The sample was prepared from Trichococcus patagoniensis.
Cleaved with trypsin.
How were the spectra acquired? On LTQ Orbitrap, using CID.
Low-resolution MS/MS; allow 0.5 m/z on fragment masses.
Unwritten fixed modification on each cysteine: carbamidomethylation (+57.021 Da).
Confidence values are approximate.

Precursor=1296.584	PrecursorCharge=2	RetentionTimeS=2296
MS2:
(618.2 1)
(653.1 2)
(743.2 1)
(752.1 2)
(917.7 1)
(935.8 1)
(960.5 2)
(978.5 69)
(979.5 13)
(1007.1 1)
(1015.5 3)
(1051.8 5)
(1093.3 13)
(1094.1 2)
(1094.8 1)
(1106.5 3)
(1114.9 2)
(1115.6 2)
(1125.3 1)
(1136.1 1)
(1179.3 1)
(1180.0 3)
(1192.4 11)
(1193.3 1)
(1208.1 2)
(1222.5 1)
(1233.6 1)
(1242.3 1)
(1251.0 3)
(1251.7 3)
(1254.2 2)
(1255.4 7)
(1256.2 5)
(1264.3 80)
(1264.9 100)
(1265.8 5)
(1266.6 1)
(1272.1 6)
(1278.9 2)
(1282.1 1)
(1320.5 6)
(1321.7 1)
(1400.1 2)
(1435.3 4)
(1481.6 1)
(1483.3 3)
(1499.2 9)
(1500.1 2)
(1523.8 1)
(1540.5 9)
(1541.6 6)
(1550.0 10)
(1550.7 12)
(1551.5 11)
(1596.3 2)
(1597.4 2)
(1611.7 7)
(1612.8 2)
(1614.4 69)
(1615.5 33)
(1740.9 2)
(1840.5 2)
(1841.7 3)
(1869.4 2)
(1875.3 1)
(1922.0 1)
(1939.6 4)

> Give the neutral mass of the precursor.
The expression (m/z − 1.00728) × 2 evaluates to 2591.153 Da.

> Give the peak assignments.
[(653.1, "y5"), (752.1, "y6 +V"), (978.5, "y8 +PE"), (1093.3, "y9 +D"), (1192.4, "y10 +V"), (1320.5, "y11 +K"), (1540.5, "y13 +GY"), (1611.7, "y14 +A"), (1015.5, "y17++ +CEE"), (1499.2, "b13"), (1614.4, "b14 +D"), (1840.5, "b16 +PE"), (1939.6, "b17 +V"), (1254.2, "b11-H2O"), (979.5, "y8 M+1"), (1094.1, "y9 M+1"), (1193.3, "y10 M+1"), (1500.1, "b13 M+1"), (1541.6, "y13 M+1"), (1612.8, "y14 M+1"), (1615.5, "b14 M+1"), (1841.7, "b16 M+1")]

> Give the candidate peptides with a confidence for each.
M(ox)SEQACEEAGYKVDPEVSMIFR
How sure: 99%